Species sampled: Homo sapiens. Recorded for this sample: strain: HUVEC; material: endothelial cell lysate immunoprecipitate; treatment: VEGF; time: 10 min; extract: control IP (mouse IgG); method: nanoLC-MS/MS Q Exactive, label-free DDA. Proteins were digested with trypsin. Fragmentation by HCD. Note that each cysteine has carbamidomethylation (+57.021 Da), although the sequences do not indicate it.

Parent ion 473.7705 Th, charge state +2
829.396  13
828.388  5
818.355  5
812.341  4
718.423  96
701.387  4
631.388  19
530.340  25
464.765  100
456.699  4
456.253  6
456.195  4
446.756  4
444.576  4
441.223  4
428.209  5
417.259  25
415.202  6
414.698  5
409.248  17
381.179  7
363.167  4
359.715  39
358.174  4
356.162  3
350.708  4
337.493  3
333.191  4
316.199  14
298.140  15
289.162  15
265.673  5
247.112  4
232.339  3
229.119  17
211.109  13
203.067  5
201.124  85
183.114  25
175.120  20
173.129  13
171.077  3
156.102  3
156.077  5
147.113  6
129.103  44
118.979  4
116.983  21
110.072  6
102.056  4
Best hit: EVSTLKNR (0.99)
Mods: none
Calculated mass: 945.5243 Da
Precursor error: +2.2 ppm
Matched intensity: 69%
Taxon: Homo sapiens
Precursor neutral mass: 945.526 Da
Fragment matches: 175.120 y1, 289.162 y2, 417.259 y3, 530.340 y4, 265.673 y4++, 631.388 y5, 316.199 y5++, 718.423 y6, 359.715 y6++, 409.248 y7++, 229.119 b2, 701.387 y6-NH3, 350.708 y6-H2O++, 211.109 b2-H2O, 298.140 b3-H2O, 102.056 a1, 201.124 a2, 464.765 parent-H2O++